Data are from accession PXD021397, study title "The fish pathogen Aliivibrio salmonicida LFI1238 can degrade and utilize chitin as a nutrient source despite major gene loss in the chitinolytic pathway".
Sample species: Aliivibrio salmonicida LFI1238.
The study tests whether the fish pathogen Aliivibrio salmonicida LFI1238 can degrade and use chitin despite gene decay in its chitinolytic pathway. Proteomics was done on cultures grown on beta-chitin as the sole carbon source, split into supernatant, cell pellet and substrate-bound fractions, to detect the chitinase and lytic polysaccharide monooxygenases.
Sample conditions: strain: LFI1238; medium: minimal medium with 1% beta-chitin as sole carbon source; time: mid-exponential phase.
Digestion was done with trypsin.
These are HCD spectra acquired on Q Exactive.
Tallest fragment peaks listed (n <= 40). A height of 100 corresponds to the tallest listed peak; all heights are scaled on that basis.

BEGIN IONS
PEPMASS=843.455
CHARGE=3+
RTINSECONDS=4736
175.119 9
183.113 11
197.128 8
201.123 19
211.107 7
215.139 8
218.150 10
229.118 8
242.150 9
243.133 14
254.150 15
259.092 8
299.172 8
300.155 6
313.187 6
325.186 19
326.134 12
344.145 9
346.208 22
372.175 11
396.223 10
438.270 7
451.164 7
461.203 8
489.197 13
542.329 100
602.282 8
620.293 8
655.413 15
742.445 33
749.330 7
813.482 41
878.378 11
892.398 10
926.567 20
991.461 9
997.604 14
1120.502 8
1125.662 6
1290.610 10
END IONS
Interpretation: EVDYLEEIELGIQALASIPVGAAK (confident, 99%)
Formula: C114H186N26O38
Matched intensity: 91%
Bond coverage: 17 of 23
Annotation: 197.13: PV internal, 201.12: a2+, 211.11: b2-H2O+, 215.14: LE-CO internal, 218.15: y2+, 229.12: b2+, 242.15: IQ internal, 243.13: LE internal, 254.15: PVG internal, 259.09: EE internal, 299.17: GIQ internal, 300.16: ELG internal, 313.19: IQA internal, 325.19: PVGA internal, 326.13: b3-H2O+, 344.15: b3+, 346.21: y4+, 372.18: LEE internal, 396.22: PVGAA internal, 489.20: b4-H2O+, 542.33: y6+, 602.28: b5-H2O+, 620.29: b5+, 655.41: y7+, 742.45: y8+, 749.33: b6+, 813.48: y9+, 878.38: b7+, 926.57: y10+, 991.46: b8+, 997.60: y11+, 1120.50: b9+, 1125.66: y12+, 1290.61: b11+